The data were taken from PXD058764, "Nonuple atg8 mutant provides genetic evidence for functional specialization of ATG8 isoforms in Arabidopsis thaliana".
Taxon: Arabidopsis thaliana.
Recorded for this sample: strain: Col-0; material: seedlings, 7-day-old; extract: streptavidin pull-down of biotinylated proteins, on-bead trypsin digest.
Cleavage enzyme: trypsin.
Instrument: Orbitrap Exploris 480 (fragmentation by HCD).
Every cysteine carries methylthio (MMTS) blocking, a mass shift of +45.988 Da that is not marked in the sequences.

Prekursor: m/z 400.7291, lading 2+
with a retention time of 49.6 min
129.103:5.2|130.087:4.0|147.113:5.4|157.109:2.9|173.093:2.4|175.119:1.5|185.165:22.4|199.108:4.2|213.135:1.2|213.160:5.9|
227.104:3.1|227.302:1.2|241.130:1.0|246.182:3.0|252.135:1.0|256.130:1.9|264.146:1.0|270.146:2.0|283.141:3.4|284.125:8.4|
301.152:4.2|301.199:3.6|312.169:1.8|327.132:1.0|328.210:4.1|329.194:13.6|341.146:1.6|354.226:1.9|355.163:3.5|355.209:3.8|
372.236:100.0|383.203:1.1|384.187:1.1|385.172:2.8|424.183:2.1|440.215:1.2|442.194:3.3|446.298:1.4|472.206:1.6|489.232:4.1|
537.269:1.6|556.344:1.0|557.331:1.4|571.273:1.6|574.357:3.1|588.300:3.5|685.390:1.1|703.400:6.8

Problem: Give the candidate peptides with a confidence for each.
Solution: PEQSIVK
Estimated probability: 98%

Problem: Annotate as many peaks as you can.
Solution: y1-H2O+ 129.103; y1-NH3+ 130.087; y1+ 147.113; a2+ 199.108; b2+ 227.104; y2+ 246.182; b3+ 355.163; b4-H2O+ 424.183; b4+ 442.194; y4+ 446.298; b5-H2O+ 537.269; y5-H2O+ 556.344; y5-NH3+ 557.331; y5+ 574.357; y6-H2O+ 685.390; y6+ 703.400

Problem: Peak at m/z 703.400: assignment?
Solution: Ion: y6+. m/z: 703.400. Corresponds to the last 6 residues (EQSIVK), charge 1+.

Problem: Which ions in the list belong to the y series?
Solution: y1, y2, y4, y5 and y6.